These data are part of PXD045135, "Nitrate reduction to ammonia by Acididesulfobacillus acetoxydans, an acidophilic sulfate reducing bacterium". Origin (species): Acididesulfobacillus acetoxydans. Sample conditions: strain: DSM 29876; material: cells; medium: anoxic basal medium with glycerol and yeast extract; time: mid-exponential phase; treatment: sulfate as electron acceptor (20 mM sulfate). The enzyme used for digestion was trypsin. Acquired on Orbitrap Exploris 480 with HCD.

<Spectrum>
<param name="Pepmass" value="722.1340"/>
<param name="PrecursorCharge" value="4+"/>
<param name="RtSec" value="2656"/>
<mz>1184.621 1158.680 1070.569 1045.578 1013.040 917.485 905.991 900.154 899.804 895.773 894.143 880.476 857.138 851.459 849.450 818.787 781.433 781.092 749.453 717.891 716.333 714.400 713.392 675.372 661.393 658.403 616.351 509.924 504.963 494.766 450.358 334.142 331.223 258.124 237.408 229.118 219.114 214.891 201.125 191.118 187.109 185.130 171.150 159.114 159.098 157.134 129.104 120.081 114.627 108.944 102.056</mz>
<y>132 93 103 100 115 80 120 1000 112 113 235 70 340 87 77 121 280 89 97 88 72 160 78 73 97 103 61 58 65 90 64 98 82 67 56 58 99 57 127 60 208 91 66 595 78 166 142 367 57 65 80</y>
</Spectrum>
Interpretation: FADIADIDTLITDNRTPLHFLEQAR, 0.90
Chemical formula: C128H201N35O41
Share of listed intensity explained: 21%
Cleavages seen: 8 of 24
Protein: DeoR-type HTH domain protein (DEACI_1560, A0A8S0XWA7)
Location: 221-245
Neutral mass: 2884.507 Da
What each peak is: 102.056 is E immonium, 120.081 is F immonium, 191.118 is a2, 219.114 is b2, 334.142 is b3, 616.351 is y5, 675.372 is y11-18^2, 849.450 is y14^2, 851.459 is y22^3, 905.991 is y15^2, 1013.040 is y17^2, 1070.569 is y18^2, 1184.621 is y20^2